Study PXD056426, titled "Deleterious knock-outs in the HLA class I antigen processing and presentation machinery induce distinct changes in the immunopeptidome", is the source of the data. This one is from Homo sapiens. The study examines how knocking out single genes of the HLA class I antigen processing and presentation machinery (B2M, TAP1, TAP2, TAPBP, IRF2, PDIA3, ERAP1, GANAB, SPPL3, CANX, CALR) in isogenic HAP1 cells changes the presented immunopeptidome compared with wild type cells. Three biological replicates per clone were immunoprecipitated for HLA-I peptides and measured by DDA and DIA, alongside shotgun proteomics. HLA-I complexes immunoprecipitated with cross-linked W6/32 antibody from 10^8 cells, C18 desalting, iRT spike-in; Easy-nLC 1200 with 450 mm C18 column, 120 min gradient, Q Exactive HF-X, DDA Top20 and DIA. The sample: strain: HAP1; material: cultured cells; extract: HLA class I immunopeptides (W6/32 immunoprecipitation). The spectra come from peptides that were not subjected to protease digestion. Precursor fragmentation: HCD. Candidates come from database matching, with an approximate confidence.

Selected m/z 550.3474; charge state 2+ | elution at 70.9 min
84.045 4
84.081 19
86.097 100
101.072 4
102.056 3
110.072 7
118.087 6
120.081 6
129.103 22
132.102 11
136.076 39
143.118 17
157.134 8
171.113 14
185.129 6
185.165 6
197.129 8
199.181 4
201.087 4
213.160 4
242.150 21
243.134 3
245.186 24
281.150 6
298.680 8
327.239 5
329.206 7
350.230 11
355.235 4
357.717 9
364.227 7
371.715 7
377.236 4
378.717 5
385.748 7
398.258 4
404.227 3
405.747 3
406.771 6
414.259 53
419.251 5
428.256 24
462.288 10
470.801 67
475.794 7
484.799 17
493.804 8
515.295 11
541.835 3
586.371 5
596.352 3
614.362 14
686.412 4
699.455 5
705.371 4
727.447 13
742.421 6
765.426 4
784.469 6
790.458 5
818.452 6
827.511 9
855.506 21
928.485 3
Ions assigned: 132.10: y1 +L | 245.19: y2 +L | 515.30: b4 | 614.36: b5 +V | 727.45: b6 +L | 364.23: b6 2+ | 784.47: b7 +G | 855.51: b8 +A | 428.26: b8 2+ | 484.80: b9 2+ +L | 355.24: y4-H2O | 596.35: b5-H2O | 298.68: b5-H2O 2+ | 419.25: b8-H2O 2+ | 475.79: b9-H2O 2+ | 586.37: a5 | 699.46: a6 | 827.51: a8 | 541.84: p-NH3 2+ | 242.15: LGA internal | 84.05: immonium E-H2O | 84.08: immonium K-NH3 | 86.10: immonium L/I | 102.06: immonium E
Leading candidate: RETKVLGALL [confident, 99%]
Calculated monoisotopic mass: 1098.6761 Da
Taxon: Homo sapiens
Residues the ladder does not order: R1-K4